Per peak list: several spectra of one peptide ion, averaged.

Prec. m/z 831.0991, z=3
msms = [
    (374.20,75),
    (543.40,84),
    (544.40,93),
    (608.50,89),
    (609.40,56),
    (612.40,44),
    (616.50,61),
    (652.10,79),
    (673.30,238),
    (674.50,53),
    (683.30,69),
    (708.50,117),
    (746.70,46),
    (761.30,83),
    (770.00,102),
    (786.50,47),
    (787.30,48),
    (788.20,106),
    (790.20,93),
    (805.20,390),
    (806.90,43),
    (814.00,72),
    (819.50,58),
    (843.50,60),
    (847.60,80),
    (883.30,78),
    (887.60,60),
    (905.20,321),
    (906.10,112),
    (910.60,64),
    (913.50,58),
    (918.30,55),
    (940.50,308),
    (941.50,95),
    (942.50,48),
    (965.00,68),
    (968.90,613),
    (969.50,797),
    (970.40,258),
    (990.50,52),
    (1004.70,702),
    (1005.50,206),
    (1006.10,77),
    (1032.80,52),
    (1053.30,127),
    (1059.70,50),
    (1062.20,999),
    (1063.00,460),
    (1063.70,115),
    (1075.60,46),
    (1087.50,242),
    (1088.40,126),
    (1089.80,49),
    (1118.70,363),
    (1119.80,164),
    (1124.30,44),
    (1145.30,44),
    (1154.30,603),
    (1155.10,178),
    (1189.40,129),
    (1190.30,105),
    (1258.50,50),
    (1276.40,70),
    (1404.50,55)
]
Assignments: 374.20 y3 +QAR, 673.30 y6 +GEL, 786.50 y7 +I, 843.50 y8 +G, 990.50 y9 +F, 1087.50 y10 +P, 544.40 y10(2+), 608.50 y11(2+) +K, 652.10 y12(2+) +S, 790.20 y14(2+) +YL, 847.60 y15(2+) +D, 905.20 y16(2+) +D, 940.50 y17(2+) +A, 968.90 y18(2+) +G, 1004.70 y19(2+) +A, 1062.20 y20(2+) +D, 1118.70 y21(2+) +L, 1154.30 y22(2+) +A, 770.00 y22(3+), 612.40 b7, 683.30 b8 +A, 913.50 b10 +DD, 1276.40 b13 +YLS, 1404.50 b14 +K, 1059.70 b21(2+), 1258.50 b13-H2O, 708.50 y13(2+) or y20(3+), 1053.30 y20-H2O(2+) or y20-NH3(2+), 1189.40 b12 or y23(2+), 1088.40 y10 M+1
Sequence: IAALDAGADDYLSKPFGIGELQAR [0.99]
PTMs: none; Molecular formula: C111H175N29O36; Monoisotopic mass: 2490.2755 Da; Protein: KDP operon transcriptional regulatory protein KdpE (kdpE, P21866); Location: 88-111; Species: Escherichia coli; Residues the ladder does not order: I1-A2, Y11-L12, G19-L21, Q22-R24

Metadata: Taxonomy: Escherichia coli. Fragmentation was done with CID. MS2 resolution: low (0.5 m/z tolerance).